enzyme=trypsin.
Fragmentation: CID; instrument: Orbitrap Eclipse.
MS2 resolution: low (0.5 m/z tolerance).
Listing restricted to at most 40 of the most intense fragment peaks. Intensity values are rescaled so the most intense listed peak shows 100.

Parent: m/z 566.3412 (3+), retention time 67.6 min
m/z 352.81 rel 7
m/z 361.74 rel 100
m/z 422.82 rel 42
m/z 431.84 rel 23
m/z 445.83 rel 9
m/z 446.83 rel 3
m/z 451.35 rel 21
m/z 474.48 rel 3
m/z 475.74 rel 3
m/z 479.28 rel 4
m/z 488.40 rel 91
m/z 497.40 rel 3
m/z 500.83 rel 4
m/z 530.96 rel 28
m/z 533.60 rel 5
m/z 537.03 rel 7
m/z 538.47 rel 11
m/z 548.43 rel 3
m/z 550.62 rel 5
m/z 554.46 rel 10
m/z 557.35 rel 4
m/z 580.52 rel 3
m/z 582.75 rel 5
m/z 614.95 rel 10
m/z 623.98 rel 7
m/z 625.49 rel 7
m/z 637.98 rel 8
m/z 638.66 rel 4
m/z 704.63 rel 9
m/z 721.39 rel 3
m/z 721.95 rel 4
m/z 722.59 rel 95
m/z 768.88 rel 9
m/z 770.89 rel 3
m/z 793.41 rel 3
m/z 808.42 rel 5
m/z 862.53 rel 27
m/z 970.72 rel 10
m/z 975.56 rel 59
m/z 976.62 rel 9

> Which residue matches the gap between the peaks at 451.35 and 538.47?
The separation is 87.12, consistent with serine (S) at residue mass 87.03.

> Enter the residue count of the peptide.
Number of residues: 11.

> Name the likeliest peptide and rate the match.
(tmtpro)-TNLATGLPSSK(tmtpro) (prob. 99%)

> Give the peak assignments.
mz,ion
361.74,y4^2
722.59,y4
488.40,b7^2
975.56,b7
422.82,b6-18^2
862.53,b6
431.84,b6^2
451.35,y1
538.47,y2
614.95,b10-18^2
976.62,b7 iso1
704.63,b4
537.03,b8^2
623.98,b10^2
625.49,y3
497.40,y7^2